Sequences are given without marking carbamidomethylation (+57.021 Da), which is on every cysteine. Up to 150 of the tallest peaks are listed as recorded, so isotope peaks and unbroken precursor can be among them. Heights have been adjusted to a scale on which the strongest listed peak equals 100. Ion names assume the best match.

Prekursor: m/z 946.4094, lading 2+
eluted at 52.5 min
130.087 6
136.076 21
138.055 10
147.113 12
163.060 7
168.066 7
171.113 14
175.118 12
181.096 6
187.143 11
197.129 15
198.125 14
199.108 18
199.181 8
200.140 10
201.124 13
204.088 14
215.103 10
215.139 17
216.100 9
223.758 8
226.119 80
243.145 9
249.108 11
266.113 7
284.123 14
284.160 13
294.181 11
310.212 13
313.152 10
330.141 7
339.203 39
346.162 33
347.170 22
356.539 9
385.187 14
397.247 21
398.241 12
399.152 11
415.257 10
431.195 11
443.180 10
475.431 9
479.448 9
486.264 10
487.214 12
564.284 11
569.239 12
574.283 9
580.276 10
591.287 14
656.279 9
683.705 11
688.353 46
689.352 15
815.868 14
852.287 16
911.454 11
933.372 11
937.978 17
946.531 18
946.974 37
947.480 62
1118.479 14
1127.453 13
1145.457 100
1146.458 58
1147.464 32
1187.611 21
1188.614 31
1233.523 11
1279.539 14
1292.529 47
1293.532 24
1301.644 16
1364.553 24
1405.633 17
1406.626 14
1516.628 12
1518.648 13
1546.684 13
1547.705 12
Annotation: y1 +K 147.113 | y2 +F 294.181 | y4 +CD 569.239 | y5 +S 656.279 | y7 +NY 933.372 | y9 +PD 1145.457 | y10 +F 1292.529 | y11 +L 1405.633 | y13++ +PQ 815.868 | b5 487.214 | y1-NH3 130.087 | y9-H2O 1127.453 | y12-NH3 1516.628 | int. SPQ 313.152 | int. PQL 339.203 | immonium Y 136.076 | y9 iso1 1146.458 | y9 iso2 1147.464 | y10 iso1 1293.532 | y11 iso1 1406.626
Hits:
#1 SSSPQLFPDNYSCDFK: 90%
Chemical formula: C83H118N20O29S; Error: -2.7 ppm; Matched intensity: 32%; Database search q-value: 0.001; Order not shown by the fragments: P4-Q5, P8-D9, N10-Y11, C13-D14

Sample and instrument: The sample was digested using trypsin. For these spectra the fragmentation method was HCD.